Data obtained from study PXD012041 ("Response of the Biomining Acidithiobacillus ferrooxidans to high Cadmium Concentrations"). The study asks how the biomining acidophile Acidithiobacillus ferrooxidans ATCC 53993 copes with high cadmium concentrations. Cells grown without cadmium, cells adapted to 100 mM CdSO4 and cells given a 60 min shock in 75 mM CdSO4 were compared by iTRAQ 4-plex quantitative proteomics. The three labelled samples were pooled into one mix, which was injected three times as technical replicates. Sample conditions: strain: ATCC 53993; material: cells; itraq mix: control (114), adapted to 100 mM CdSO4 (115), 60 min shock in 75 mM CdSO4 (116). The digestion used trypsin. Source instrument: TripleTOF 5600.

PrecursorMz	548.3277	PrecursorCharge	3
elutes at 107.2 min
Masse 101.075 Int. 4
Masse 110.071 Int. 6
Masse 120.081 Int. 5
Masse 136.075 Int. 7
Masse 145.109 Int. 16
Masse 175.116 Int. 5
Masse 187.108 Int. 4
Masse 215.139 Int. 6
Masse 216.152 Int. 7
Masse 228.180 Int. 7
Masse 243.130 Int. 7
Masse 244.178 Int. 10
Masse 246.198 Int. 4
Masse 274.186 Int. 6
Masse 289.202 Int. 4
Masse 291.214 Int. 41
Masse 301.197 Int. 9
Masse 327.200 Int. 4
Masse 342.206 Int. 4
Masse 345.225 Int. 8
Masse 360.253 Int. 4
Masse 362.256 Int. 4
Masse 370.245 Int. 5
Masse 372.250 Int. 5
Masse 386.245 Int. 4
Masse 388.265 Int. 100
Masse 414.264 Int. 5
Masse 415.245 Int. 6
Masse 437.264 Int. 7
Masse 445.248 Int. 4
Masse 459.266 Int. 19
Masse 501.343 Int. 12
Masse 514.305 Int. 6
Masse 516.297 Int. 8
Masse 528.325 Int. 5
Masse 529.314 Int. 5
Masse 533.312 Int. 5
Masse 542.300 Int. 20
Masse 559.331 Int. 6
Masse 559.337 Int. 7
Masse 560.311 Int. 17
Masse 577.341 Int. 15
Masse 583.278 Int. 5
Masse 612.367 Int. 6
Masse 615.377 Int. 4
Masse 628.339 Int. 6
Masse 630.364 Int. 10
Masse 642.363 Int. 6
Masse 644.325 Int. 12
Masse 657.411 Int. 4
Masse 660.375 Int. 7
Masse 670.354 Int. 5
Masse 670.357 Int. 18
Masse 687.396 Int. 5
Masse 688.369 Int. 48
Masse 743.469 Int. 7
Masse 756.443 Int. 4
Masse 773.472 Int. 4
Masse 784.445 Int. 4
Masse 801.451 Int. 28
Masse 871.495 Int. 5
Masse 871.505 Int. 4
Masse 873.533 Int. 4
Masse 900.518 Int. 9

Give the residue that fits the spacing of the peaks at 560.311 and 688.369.
The distance between the peaks is 128.058, which fits the residue mass of glutamine (Q), 128.059.

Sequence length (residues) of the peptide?
Number of residues: 12.

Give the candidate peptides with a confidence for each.
(itraq4)-VTNTQLVIEIPK(itraq4) (confidence 0.99)

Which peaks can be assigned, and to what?
388.265 y2, 688.369 b5, 291.214 y1, 801.451 b6, 542.300 b4-H2O, 459.266 b3, 670.357 b5-H2O, 560.311 b4, 145.109 cleaved tag, 501.343 y3, 244.178 b1, 900.518 b7, 345.225 b2, 660.375 a5, 243.130 int(IE), 743.469 y5, 274.186 y1-NH3, 215.139 int(IE-CO)

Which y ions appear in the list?
y1, y2, y3 and y5.